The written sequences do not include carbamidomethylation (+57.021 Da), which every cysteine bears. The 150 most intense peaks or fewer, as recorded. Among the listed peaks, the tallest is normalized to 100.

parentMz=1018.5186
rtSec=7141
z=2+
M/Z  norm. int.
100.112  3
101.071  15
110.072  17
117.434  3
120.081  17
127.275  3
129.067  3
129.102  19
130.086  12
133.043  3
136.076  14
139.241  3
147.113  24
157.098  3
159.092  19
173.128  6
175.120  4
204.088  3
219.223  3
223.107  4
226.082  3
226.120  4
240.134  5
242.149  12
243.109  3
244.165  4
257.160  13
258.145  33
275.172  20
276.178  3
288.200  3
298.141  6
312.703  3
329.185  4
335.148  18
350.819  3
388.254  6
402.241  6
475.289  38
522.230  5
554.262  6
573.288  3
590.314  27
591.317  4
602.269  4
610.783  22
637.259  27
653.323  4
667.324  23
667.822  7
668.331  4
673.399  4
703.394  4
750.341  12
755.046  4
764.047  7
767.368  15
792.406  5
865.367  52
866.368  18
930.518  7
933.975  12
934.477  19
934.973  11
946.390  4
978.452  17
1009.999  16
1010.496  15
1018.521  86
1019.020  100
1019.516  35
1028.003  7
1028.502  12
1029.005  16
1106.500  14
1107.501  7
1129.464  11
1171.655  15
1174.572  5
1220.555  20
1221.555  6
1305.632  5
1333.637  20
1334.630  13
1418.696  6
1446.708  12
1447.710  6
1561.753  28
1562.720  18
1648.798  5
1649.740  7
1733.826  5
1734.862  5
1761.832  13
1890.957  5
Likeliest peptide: SYRDDIDLQNLIDSLQK
Confidence in the match: 99%
Not ruled out: none
Modified residues: none
Calculated mass: 2035.0222 Da
Precursor mass error: +0.2 ppm
Neutral mass: 2035.023 Da
Residues whose order the peaks leave open: S1-D4
What each peak is: 1019.020 parent++ 13C, 1018.521 parent++, 865.367 b7, 475.289 y4, 1019.516 parent++ 13C2, 258.145 y2-NH3, 1561.753 b13, 590.314 y5, 637.259 b5, 147.113 y1, 667.324 b11++, 610.783 b10++, 1333.637 b11, 275.172 y2, 1220.555 b10, 129.102 y1-H2O, 866.368 b7 13C, 978.452 b8, 1009.999 parent-NH3++, 1010.496 parent-NH3++ 13C, 101.071 immonium Q, 1171.655 y10, 1106.500 b9, 136.076 immonium Y, 1334.630 b11 13C, 257.160 y2-H2O, 1761.832 b15, 750.341 b6, 1446.708 b12, 242.149 internal LQ, 130.086 y1-NH3, 667.822 b11++ 13C, 1107.501 b9 13C, 930.518 y8, 1447.710 b12 13C, 388.254 y3, 1221.555 b10 13C, 1648.798 b14, 522.230 b4, 703.394 y6, 591.317 y5 13C, 223.107 a2, 602.269 b10-NH3++, 573.288 y5-NH3, 243.109 internal QN, 276.178 y2 13C

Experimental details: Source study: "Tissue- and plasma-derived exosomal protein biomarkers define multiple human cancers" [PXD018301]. Species in the dataset: Homo sapiens and Mus musculus. Recorded for this sample: material: exosomes from cell culture supernatant; extract: sequential ultracentrifugation, tryptic digest. The protease used was trypsin. Precursors were fragmented using HCD.